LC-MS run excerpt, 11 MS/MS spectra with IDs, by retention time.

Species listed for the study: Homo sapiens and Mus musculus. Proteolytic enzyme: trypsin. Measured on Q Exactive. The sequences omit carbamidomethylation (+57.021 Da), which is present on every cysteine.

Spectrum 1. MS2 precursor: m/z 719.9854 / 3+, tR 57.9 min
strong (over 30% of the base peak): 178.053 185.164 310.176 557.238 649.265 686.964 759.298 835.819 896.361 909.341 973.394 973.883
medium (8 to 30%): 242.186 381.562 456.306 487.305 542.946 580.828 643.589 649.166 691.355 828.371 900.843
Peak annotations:
y2	310.176
y4	557.238
y6	759.298
y7	896.361
y13++	835.819
y14++	909.341
y15++	973.394
y15+++	649.265
y16+++	686.964
y14-NH3++	900.843
a2	185.164
int. LK	242.186
Peptide candidates:
#1 VLKFNCEENQHSDSCYK [90%]
Share of listed intensity explained: 65%

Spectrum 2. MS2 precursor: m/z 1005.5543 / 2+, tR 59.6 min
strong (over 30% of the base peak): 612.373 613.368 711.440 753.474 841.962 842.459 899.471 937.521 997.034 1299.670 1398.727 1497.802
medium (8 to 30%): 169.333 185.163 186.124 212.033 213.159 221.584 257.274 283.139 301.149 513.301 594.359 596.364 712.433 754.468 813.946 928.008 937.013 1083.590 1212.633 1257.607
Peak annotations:
y6	753.474
y9	1083.590
y10	1212.633
y11	1299.670
y12	1398.727
y13	1497.802
y15++	841.962
y16++	899.471
b2	213.159
b5	513.301
b6	612.373
b7	711.440
b17++	928.008
b6-H2O	594.359
a2	185.163
prec-NH3++	997.034
int. GK	186.124
int. DGK	301.149
y15++ isotope	842.459
Peptide candidates:
#1 IVDGKVVSETNDTKVLRH [99%]
Share of listed intensity explained: 75%

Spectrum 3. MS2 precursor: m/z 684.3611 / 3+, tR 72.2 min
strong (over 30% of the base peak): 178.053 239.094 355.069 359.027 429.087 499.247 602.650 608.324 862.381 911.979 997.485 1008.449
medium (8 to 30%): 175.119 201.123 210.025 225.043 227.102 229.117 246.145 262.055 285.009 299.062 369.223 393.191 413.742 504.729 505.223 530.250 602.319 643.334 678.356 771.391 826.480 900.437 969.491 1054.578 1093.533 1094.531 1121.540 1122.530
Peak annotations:
y1	175.119
y3	393.191
y4	530.250
y5	643.334
y6	771.391
y7	900.437
y8	997.485
y8++	499.247
y15++	911.979
y15+++	608.324
y16++	969.491
b2	229.117
b9	1054.578
a2	201.123
prec-H2O+++	678.356
Peptide candidates:
#1 IDPTREKLTPEQLHSMR [99%]
Share of listed intensity explained: 39%

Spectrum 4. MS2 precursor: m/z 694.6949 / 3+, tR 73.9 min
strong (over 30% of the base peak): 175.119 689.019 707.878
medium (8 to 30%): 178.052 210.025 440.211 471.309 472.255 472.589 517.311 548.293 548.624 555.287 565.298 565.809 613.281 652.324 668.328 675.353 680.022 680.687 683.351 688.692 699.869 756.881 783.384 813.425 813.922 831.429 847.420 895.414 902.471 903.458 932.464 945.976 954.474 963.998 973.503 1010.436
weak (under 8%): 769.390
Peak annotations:
y1	175.119
y4	517.311
y7	831.429
y8	902.471
y9	973.503
y10++	565.298
y12++	707.878
b4	440.211
b6	668.328
b9++	555.287
b14++	783.384
b15++	847.420
b17++	954.474
y7-H2O	813.425
y13-NH3++	756.881
b17-NH3++	945.976
prec-H2O+++	688.692
prec-NH3+++	689.019
Peptide candidates:
#1 (pyro)-QAKELDRERAAANEQLTR [99%]
Share of listed intensity explained: 57%

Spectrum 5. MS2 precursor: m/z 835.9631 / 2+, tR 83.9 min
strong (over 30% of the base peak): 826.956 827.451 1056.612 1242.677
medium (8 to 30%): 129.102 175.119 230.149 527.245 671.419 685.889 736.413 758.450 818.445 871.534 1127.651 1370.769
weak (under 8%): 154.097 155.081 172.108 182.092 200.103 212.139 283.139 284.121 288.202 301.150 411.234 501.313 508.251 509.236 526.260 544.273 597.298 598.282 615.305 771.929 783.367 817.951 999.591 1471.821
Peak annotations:
y1	175.119
y2	288.202
y4	501.313
y6	671.419
y7	758.450
y8	871.534
y9	999.591
y10	1056.612
y11	1127.651
y12	1242.677
y13	1370.769
y13++	685.889
y14	1471.821
y14++	736.413
y15++	771.929
b2	200.103
b3	301.150
b5	544.273
b6	615.305
b2-H2O	182.092
b3-H2O	283.139
b3-NH3	284.121
b4-H2O	411.234
b5-H2O	526.260
b5-NH3	527.245
b6-H2O	597.298
b6-NH3	598.282
b8-NH3	783.367
a2	172.108
prec-H2O++	826.956
prec-NH3++	827.451
int. TK-H2O	212.139
int. TK	230.149
Peptide candidates:
#1 QATKDAGQISGLNVLR [99%]
Share of listed intensity explained: 90%

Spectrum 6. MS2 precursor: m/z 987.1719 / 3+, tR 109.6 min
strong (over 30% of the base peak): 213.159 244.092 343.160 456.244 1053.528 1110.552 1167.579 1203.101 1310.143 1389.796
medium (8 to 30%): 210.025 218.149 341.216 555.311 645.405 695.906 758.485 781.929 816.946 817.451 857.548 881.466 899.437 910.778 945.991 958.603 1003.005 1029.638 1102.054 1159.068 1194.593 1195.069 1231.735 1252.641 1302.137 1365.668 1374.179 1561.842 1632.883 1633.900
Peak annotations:
y2	218.149
y6	645.405
y7	758.485
y8	857.548
y9	958.603
y10	1029.638
y12	1231.735
y14	1389.796
y16	1561.842
y17	1632.883
y17++	816.946
y18++	881.466
y19++	945.991
y20++	1003.005
y21++	1053.528
y22++	1110.552
y23++	1167.579
y24++	1203.101
y25++	1252.641
y26++	1310.143
y27++	1374.179
b2	213.159
b3	341.216
b4	456.244
b5	555.311
y22-NH3++	1102.054
y23-NH3++	1159.068
y24-NH3++	1194.593
y27-NH3++	1365.668
int. QD	244.092
int. VQD	343.160
y17++ isotope	817.451
y17 isotope	1633.900
Peptide candidates:
#1 LVQDVANNTNEEAGDGTTTATVLARSIAK [99%]
Share of listed intensity explained: 90%

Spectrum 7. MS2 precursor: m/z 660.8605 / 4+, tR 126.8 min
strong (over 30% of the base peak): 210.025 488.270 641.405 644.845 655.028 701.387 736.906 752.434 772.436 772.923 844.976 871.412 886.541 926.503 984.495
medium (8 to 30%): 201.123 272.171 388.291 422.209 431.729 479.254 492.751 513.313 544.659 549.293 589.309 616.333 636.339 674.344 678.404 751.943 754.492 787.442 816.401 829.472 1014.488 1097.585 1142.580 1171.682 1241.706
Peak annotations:
y3	388.291
y8	886.541
y12++	616.333
y13++	644.845
y14++	701.387
y15++	736.906
b7	871.412
b8	984.495
b8++	492.751
b9	1097.585
b9++	549.293
Peptide candidates:
#1 MRYVASYLLAALGGNSSPSAKDIKK [90%]
Share of listed intensity explained: 41%

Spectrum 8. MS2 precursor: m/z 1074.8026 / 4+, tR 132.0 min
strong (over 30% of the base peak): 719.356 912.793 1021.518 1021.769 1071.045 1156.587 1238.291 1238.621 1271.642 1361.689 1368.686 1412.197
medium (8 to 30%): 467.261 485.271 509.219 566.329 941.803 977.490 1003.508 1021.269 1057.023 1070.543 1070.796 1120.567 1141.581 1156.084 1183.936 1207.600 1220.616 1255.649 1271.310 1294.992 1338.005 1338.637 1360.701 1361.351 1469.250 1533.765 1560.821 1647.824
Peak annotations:
y4	509.219
y6	719.356
y9	1003.508
y11	1207.600
y19++	1120.567
y20++	1156.084
y22++	1255.649
y24++	1368.686
y24+++	912.793
y25++	1412.197
y25+++	941.803
y32+++	1183.936
y33+++	1238.291
y34+++	1271.310
y35+++	1294.992
y37+++	1361.351
y37++++	1021.269
b5	485.271
b13	1360.701
b15	1560.821
b5-H2O	467.261
b6-H2O	566.329
prec-NH3++++	1070.543
y37++++ isotope	1021.518
y37++++ 2nd isotope	1021.769
prec-NH3++++ isotope	1070.796
prec-NH3++++ 2nd isotope	1071.045
y20++ isotope	1156.587
y33+++ isotope	1238.621
y34+++ isotope	1271.642
y37+++ isotope	1361.689
Peptide candidates:
#1 TIAQAVYGAKDIELSPEAQAKIDRYTQQGFGNLPICMAK [90%]
Share of listed intensity explained: 85%

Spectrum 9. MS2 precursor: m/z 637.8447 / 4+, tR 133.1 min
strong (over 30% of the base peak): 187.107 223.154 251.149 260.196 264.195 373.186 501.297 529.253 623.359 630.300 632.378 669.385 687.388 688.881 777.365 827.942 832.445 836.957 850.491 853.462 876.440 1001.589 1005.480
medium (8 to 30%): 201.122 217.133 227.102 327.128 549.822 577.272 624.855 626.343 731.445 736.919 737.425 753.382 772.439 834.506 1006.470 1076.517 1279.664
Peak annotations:
y5	529.253
y6	630.300
y7	777.365
y8	876.440
y9	1005.480
y10	1076.517
b8	1001.589
b8++	501.297
b9++	549.822
b10++	623.359
b11++	687.388
b12++	736.919
b13++	772.439
b14++	836.957
y2-NH3	187.107
int. LS	201.122
int. QPF	373.186
b12++ isotope	737.425
Peptide candidates:
#1 KIQRFLSQPFQVAEVFTGHMGK [90%]
Share of listed intensity explained: 45%

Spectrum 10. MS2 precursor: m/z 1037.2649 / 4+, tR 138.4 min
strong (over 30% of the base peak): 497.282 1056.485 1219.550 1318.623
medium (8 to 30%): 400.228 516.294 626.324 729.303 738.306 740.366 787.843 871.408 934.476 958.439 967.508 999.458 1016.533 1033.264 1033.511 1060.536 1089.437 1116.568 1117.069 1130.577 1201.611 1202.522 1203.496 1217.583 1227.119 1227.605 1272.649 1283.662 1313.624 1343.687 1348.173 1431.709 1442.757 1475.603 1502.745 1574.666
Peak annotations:
y4	400.228
y5	497.282
y6	626.324
y7	740.366
y8	871.408
y9	999.458
y10	1056.485
y11	1219.550
y12	1318.623
y13	1431.709
y14	1502.745
y21++	1116.568
b9	1089.437
b10	1202.522
b13	1475.603
b13++	738.306
b14	1574.666
b14++	787.843
b13-H2O++	729.303
b24-H2O++	1313.624
y21++ isotope	1117.069
Peptide candidates:
#1 EGNDLYHEMIESGVINLKDATSKVALVYGQMNEPPGAR [90%]
Share of listed intensity explained: 67%
Probably mixed in: FVPFAAVAAANCINIPLMR, 2+, precursor 1038.05. Ions: y4 516.294, y8 1016.533, y9 1130.577, y10 1201.611, y11 1272.649, y12 1343.687, y13 1442.757

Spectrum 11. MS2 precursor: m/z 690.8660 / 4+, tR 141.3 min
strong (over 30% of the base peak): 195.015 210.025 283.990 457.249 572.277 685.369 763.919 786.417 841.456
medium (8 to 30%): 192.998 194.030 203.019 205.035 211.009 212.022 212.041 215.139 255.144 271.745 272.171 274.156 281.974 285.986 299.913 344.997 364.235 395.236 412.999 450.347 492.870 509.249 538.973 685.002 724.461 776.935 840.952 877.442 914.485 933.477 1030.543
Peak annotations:
y2	272.171
y4	457.249
y5	572.277
y6	685.369
y7	786.417
y8	933.477
b3	364.235
b12++	763.919
b14++	840.952
b15++	914.485
y2-NH3	255.144
b6-H2O	724.461
int. TL	215.139
b14++ isotope	841.456
Peptide candidates:
#1 ILHIKHWLDSPWPGFFTLDGQPR [90%]
Share of listed intensity explained: 48%